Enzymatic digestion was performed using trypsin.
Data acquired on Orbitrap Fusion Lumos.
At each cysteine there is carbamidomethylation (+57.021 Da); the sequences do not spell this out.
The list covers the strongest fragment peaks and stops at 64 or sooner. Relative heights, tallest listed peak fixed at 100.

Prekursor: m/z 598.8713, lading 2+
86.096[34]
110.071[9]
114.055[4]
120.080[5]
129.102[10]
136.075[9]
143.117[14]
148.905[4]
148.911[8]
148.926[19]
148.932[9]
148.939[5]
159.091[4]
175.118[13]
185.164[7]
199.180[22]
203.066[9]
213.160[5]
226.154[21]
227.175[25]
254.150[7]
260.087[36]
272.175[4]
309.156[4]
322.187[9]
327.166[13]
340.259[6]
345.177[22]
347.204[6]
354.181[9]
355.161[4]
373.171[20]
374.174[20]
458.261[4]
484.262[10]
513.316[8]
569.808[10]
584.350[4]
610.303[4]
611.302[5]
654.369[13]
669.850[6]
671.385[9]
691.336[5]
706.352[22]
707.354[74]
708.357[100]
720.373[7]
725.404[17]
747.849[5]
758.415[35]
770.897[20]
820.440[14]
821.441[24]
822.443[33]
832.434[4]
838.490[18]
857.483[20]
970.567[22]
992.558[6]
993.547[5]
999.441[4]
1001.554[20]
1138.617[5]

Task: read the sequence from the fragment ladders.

From precursor m/z 598.8713 and charge 2+, the neutral mass comes to 1195.728 Da.

y series, read from the C-terminus, starting from water plus a proton (19.018):
y1 175.118: +156.100 = R
y? 513.316: +338.198 = a gap, left open
y? 584.350: +71.034 = A
y? 671.385: +87.035 = S
y? 758.415: +87.030 = S
y? 857.483: +99.068 = V
y? 970.567: +113.084 = L/I
Interval from the last y ion to the full peptide (MH+): 226.17 = a gap consistent with L/I + L/I

Series: b; read from: N-terminus; start: a proton (1.007):
b2 227.175: +226.168 = a gap consistent with L/I + L/I
b3 340.259: +113.084 = L/I

That gives (226.168 Da)LVSSA(338.198 Da)R; these steps do not settle the rest. Each L may be isoleucine.

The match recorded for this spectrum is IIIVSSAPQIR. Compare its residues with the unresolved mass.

226.168 Da is II, whose residues add up to 226.168.
338.198 Da is PQI, whose residues add up to 338.195.
Whole peptide: calculated 1195.729 Da, measured 1195.728.

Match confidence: 99%
Marked peaks: 86.096 = L/I immonium; 175.118 = y1; 199.180 = a2; 227.175 = b2; 340.259 = b3; 345.177 = int VSSA; 513.316 = y4; 584.350 = y5; 671.385 = y6; 758.415 = y7; 857.483 = y8; 970.567 = y9